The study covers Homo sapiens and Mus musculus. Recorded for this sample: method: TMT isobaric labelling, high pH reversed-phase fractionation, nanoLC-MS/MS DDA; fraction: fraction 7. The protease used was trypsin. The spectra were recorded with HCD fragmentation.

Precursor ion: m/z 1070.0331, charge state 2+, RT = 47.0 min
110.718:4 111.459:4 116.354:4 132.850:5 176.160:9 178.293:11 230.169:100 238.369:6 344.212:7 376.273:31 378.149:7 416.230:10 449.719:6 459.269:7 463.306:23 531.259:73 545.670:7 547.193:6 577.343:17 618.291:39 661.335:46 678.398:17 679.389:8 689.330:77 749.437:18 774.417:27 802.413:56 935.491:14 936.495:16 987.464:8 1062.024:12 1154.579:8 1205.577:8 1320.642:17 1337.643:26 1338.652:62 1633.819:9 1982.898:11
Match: [+229.1629]-GEDSALPSSMGEATNSK[+229.1629]
Assignment confidence: confident, 99%
Modified residues: a TMT 6/10/11-plex tag on the N-terminus and a TMT 6/10/11-plex tag on K17; Backbone bonds with an ion: 11 of 16; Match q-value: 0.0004; Neutral mass: 2138.052 Da
Peak identities:
230.169 whole tag
376.273 y1
416.230 b2
463.306 y2
531.259 b3
577.343 y3
618.291 b4
661.335 a5
678.398 y4
689.330 b5
749.437 y5
774.417 a6
802.413 b6
935.491 y7
936.495 y7 M+1
1320.642 y11-NH3
1337.643 y11